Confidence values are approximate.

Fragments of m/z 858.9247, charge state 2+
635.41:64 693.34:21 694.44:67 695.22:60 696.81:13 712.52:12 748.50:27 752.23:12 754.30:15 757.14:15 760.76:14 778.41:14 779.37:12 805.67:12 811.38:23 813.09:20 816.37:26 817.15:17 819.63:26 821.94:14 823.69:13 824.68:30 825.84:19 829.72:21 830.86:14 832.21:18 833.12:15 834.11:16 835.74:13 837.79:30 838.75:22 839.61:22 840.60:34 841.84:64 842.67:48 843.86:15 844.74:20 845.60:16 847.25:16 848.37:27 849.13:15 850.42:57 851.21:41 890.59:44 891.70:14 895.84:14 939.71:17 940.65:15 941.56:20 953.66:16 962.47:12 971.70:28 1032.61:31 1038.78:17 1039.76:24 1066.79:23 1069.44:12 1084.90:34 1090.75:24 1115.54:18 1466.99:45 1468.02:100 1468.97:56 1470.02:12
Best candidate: HIGNQEVVELMYER
Est. probability: 90%
Next best: none in contention
Modified residues: none; Theoretical neutral mass: 1715.8301 Da; Error: +2.8 ppm; Backbone bonds with an ion: 3 of 13; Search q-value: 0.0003; Order taken from the database: H1-I2, G3-V7, E9-R14
Fragment annotation:
* 840.60 = y6
* 1466.99 = y12
* 778.41 = b7
* 693.34 = y5-18

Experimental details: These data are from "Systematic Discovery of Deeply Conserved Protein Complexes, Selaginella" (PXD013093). Sample species: Selaginella moellendorffii. Sample conditions: run type: fraction series; material: green tissue; extract: native protein extract, size exclusion chromatography; fraction: SEC fraction 26. The protease here was trypsin. The mass spectrometer used for acquisition was Orbitrap Fusion Lumos. Fragment m/z values are accurate only to about 0.5.